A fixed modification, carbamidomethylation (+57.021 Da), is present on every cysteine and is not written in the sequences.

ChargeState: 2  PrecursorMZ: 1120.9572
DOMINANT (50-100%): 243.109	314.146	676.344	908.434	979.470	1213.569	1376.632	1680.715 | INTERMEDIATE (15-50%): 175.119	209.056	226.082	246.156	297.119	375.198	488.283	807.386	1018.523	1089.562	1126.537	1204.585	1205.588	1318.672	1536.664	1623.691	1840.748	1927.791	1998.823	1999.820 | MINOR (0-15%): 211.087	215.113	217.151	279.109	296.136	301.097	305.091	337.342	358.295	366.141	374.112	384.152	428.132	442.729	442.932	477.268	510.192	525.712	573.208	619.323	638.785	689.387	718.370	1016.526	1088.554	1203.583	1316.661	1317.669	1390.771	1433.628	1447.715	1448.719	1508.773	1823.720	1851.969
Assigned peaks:
175.119,y(1)
215.113,a(2)
226.082,b(2)-NH3
243.109,b(2)
246.156,y(2)
296.136,b(3)-H2O
297.119,b(3)-NH3
305.091,int. SCG
314.146,b(3)
375.198,y(3)
384.152,b(4)-NH3
488.283,y(4)
619.323,y(5)
676.344,y(6)
807.386,y(7)
908.434,y(8)
979.470,y(9)
1126.537,y(10)
1213.569,y(11)
1376.632,y(12)
1536.664,y(13)
1623.691,y(14)
1680.715,y(15)
1823.720,y(16)-NH3
1840.748,y(16)
1927.791,y(17)
1998.823,y(18)
1999.820,y(18) 13C
Leading candidate: NQASCGSCYSFATMGMLEAR 90%
PTMs: only the fixed ones | Chemical formula: C90H141N27O32S4 | Calculated monoisotopic mass: 2239.9119 Da | Share of listed intensity explained: 74% | Bond coverage: 18 of 19 | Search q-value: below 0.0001 | From protein: Dipeptidyl peptidase 1 (A0A8C4NQH2) | Protein positions: 236-255 | Organism: Dicentrarchus labrax | Observed mass: 2239.900 Da

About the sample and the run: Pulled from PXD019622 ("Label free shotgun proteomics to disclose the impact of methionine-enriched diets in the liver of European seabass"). In terms of species, the sample is from Dicentrarchus labrax. Digestion of the proteins employed trypsin. Spectrometer: Q Exactive.